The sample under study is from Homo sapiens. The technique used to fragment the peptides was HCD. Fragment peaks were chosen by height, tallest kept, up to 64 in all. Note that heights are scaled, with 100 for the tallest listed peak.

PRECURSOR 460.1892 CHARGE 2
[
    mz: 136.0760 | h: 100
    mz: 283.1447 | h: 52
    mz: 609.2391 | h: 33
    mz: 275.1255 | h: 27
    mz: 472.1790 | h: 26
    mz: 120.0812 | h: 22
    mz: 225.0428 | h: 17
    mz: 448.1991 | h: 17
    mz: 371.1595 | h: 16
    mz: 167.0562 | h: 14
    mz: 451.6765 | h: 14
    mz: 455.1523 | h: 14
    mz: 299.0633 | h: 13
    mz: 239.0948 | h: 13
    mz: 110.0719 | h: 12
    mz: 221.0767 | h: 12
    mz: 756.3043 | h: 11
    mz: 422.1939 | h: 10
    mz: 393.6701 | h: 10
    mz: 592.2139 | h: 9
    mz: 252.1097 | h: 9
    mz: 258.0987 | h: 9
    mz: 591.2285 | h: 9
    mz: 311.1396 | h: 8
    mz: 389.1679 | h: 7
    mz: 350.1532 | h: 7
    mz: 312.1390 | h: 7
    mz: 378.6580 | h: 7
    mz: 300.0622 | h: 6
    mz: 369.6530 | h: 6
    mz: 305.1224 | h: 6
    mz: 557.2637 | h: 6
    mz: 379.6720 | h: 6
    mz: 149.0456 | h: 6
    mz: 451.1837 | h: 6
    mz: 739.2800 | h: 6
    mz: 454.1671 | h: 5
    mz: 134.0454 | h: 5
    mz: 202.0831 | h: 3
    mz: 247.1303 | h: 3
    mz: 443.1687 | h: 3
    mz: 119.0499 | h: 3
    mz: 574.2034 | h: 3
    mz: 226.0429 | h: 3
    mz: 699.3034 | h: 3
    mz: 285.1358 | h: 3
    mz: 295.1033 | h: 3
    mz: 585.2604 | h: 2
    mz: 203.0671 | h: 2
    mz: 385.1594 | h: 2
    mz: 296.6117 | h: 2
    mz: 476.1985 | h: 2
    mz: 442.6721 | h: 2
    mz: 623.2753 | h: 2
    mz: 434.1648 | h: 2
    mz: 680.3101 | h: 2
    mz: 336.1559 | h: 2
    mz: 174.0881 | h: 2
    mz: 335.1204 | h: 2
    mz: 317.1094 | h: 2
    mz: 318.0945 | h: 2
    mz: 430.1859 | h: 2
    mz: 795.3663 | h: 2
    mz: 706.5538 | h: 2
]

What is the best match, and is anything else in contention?
YFHHNSD
Estimated confidence: confident

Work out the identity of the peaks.
mz,ion
136.0760,immonium Y
283.1447,a2
609.2391,y5
275.1255,internal-HH
472.1790,y4
120.0812,immonium F
448.1991,b3
451.6765,precursor-NH3^2
455.1523,y4-NH3
110.0719,immonium H
221.0767,y2
756.3043,y6
422.1939,internal-FHH
393.6701,b6^2
592.2139,y5-NH3
252.1097,internal-HN
591.2285,y5-H2O
311.1396,b2
389.1679,internal-HHN
350.1532,b5^2
378.6580,y6^2
369.6530,y6-H2O^2
305.1224,y5^2
557.2637,a4
451.1837,precursor-H2O^2
739.2800,y6-NH3
454.1671,y4-H2O
134.0454,y1
202.0831,internal-NS
247.1303,internal-HH-CO
699.3034,b5
285.1358,internal-FH
585.2604,b4
203.0671,y2-H2O
385.1594,b6-NH3^2
296.6117,y5-NH3^2
476.1985,internal-HHNS
174.0881,internal-NS-CO
335.1204,y3
317.1094,y3-H2O
318.0945,y3-NH3
430.1859,b3-H2O